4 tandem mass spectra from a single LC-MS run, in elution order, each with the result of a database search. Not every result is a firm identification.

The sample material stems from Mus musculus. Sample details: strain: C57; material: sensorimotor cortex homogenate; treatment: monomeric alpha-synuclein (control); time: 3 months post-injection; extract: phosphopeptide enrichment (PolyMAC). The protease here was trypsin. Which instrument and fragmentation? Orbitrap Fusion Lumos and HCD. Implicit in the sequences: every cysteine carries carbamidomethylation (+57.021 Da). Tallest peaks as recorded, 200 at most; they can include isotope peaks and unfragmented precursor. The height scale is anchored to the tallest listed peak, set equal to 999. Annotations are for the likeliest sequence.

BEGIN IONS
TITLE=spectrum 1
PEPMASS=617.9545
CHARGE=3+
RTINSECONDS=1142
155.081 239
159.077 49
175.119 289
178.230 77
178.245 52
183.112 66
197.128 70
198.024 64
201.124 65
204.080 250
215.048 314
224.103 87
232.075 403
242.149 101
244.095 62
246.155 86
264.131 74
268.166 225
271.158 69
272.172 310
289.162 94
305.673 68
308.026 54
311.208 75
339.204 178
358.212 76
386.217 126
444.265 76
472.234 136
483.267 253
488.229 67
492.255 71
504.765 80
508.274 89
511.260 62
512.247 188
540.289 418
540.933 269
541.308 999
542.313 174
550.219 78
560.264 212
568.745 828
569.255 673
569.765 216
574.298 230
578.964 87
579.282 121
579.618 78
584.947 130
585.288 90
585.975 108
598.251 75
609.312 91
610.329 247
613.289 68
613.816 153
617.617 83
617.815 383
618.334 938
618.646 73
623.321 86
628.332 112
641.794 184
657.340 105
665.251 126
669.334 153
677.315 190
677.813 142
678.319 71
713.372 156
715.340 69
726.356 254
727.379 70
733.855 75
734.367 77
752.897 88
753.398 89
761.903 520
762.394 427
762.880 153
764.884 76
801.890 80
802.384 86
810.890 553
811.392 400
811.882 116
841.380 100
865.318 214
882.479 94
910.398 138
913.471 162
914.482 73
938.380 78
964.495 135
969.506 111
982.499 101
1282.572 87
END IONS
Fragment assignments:
y1 +R: 175.12
y5: 541.31
y5(2+): 271.16
y11(2+): 569.77
y12(2+) +S: 613.29
y13 +G: 1282.57
y13(2+): 641.79
y14(2+) +A: 677.32
y15(2+) +L: 733.86
y17(2+) +PG: 810.89
y17(3+): 540.93
b2 +AC: 232.08
y6-H3PO4: 610.33
y6-H3PO4(2+): 305.67
y9-H3PO4: 882.48
y10-H3PO4: 969.51
y14-H3PO4(2+): 628.33
y16-H3PO4(2+): 713.37
y17-H3PO4(2+): 761.90
y17-H2O(2+): 801.89
y17-NH3(2+): 802.38
a2: 204.08
int GLA: 242.15
int PGL: 268.17
int PGLA: 339.20
y5+i: 542.31
y14(2+)+i: 677.81
y14(2+)+2i: 678.32
y17(2+)+i: 811.39
First choice: ACPGLAGSASGSKS(ph)PPATR, probability 85%; ACPGLAGSASGS(ph)KSPPATR, probability 10%
These differ only in where the modification sits.

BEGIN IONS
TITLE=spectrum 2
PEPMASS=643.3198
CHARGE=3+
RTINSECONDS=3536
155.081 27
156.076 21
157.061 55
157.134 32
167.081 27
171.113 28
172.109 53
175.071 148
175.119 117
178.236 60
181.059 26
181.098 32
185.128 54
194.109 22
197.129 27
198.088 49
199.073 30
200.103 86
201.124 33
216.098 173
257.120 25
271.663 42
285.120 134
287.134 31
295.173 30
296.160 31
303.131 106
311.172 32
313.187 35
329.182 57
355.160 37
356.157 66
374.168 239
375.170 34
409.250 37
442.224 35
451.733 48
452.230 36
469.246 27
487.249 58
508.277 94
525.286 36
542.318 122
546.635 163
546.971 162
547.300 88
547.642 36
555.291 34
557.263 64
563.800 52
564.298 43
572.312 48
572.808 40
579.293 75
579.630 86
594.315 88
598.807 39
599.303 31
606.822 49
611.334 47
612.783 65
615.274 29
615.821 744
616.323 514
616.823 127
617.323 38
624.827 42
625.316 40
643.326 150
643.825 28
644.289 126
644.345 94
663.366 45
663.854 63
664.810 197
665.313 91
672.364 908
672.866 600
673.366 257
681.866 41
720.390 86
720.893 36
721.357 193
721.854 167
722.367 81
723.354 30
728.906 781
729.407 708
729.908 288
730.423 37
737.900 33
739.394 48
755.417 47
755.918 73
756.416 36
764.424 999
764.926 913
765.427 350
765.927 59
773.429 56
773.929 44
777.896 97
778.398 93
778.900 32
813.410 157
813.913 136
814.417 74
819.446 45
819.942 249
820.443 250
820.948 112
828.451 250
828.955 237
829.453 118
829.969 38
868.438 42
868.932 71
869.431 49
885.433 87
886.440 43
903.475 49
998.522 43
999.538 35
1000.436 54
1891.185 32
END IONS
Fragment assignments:
y1 +R: 175.12
y4 +PNR: 542.32
y4(2+): 271.66
y5(2+) +S(ph): 355.16
y7 +YQ: 1000.44
y8(2+) +L: 557.26
y10(2+) +SQ: 664.81
y11(2+) +L: 721.36
y12(2+) +L: 777.90
y13(2+) +A: 813.41
b2 +SS: 175.07
b3 +Q: 303.13
b4 +A: 374.17
b5 +L: 487.25
y4-NH3: 525.29
y5-H3PO4: 611.33
y6-H3PO4: 739.39
y7-H3PO4(2+): 451.73
y8-H3PO4(2+): 508.28
y9-H3PO4(2+): 572.31
y9-NH3(2+): 612.78
y10-H3PO4(2+): 615.82
y11-H3PO4(2+): 672.36
y12-H3PO4(2+): 728.91
y13-H3PO4(2+): 764.42
y14-H3PO4(2+): 828.45
y14-H2O(2+): 868.44
y14-NH3(2+): 868.93
b2-H2O: 157.06
b3-H2O: 285.12
b4-H2O: 356.16
b5-H2O: 469.25
int AL-CO: 157.13
int QA-CO: 172.11
int AL: 185.13
int SQ-H2O: 198.09
int QA: 200.10
int LS: 201.12
int SQ: 216.10
int SQA: 287.13
int LSQ-H2O: 311.17
int QAL: 313.19
int LSQ: 329.18
b4+i: 375.17
y7-H3PO4(2+)+i: 452.23
y9-H3PO4(2+)+i: 572.81
y10-H3PO4(2+)+i: 616.32
y10-H3PO4(2+)+2i: 616.82
y10-H3PO4(2+)+3i: 617.32
y10(2+)+i: 665.31
y11-H3PO4(2+)+i: 672.87
y11-H3PO4(2+)+2i: 673.37
y11(2+)+i: 721.85
y12-H3PO4(2+)+i: 729.41
y12-H3PO4(2+)+2i: 729.91
y13-H3PO4(2+)+i: 764.93
y13-H3PO4(2+)+2i: 765.43
y13-H3PO4(2+)+3i: 765.93
y12(2+)+i: 778.40
y12(2+)+2i: 778.90
y13(2+)+i: 813.91
y13(2+)+2i: 814.42
y14-H3PO4(2+)+i: 828.96
y14-H3PO4(2+)+2i: 829.45
y14-NH3(2+)+i: 869.43
First choice: SSQALLSQLYQS(ph)PNRR, probability 99%

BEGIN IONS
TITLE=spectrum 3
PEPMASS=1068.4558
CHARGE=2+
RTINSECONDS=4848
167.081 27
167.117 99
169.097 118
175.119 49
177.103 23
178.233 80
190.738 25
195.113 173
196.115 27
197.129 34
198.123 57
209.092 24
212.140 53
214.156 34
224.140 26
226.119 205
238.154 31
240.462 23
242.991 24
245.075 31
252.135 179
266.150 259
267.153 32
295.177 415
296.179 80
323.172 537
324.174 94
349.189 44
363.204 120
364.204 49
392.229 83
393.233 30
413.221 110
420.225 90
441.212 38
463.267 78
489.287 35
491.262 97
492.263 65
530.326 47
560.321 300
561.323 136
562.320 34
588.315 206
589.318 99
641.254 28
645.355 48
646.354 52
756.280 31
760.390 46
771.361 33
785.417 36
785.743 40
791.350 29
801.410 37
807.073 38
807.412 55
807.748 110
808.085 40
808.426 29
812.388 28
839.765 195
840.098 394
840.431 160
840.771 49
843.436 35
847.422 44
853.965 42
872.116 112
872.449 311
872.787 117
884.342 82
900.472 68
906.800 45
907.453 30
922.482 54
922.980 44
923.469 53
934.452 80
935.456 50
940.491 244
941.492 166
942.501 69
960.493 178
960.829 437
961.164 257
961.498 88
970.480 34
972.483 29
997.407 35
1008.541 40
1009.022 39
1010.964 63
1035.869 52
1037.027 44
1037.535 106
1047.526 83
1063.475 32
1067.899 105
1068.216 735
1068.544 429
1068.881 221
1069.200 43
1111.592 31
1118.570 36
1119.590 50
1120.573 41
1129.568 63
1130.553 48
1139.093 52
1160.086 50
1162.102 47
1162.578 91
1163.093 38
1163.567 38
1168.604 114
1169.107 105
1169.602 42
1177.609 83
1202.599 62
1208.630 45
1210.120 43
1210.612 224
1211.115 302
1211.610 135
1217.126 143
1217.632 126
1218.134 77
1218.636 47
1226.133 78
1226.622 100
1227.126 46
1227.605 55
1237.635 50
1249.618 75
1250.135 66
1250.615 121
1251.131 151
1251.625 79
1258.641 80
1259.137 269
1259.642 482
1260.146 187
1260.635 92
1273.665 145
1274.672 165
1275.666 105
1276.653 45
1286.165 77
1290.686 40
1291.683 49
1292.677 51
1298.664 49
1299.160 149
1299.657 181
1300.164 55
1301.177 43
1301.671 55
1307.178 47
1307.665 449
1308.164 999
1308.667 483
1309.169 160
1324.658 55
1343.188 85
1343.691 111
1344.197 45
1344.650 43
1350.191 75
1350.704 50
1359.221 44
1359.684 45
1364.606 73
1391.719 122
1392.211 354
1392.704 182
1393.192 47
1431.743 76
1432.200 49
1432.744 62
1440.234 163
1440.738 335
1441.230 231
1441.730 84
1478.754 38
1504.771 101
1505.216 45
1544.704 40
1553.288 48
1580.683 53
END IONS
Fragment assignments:
y1 +R: 175.12
y4 +ILE: 530.33
y5 +D: 645.36
y6 +D: 760.39
y7 +S: 847.42
y8 +S: 934.45
y9 +L: 1047.53
y10 +D: 1162.58
y12 +DS: 1364.61
y14 +SE: 1580.68
b2-H2O: 224.14
a2: 214.16
y8+i: 935.46
First choice: QLS(ph)FSEDSDLSSDDILER, probability 65%; QLSFS(ph)EDSDLSSDDILER, probability 20%
These differ only in where the modification sits.

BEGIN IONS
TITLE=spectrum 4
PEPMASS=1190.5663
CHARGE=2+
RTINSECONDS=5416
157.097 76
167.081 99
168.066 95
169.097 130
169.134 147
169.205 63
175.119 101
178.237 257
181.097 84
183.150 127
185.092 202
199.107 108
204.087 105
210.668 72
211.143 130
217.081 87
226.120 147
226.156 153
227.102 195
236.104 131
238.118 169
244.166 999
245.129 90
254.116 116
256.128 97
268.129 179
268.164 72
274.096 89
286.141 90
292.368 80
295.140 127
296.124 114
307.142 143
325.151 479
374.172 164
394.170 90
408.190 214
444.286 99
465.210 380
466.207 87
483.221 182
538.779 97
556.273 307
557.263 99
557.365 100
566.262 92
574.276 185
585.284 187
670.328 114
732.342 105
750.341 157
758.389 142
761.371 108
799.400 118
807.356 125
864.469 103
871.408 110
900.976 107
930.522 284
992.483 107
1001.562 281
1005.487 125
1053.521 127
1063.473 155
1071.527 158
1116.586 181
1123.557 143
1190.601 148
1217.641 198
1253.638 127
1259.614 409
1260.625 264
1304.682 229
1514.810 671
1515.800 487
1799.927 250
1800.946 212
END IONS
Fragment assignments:
y2 +PK: 244.17
y4 +SI: 444.29
y5 +L: 557.37
y8 +PEF: 930.52
y9 +A: 1001.56
y10 +D: 1116.59
y11 +T: 1217.64
y12 +S: 1304.68
y14 +PL: 1514.81
y17 +PST: 1799.93
b3 +SAP: 256.13
y2-H2O: 226.16
b3-H2O: 238.12
b4-H3PO4: 325.15
b6-H3PO4: 483.22
int PST-H2O: 268.13
int PST: 286.14
int PEF: 374.17
int PLSTDA: 585.28
y14+i: 1515.80
First choice: SAPS(ph)SAPSTPLSTDAPEFLSIPK, probability 40%; S(ph)APSSAPSTPLSTDAPEFLSIPK, probability 35%; SAPSS(ph)APSTPLSTDAPEFLSIPK, probability 15%; anything else, probability 10%
These differ only in where the modification sits.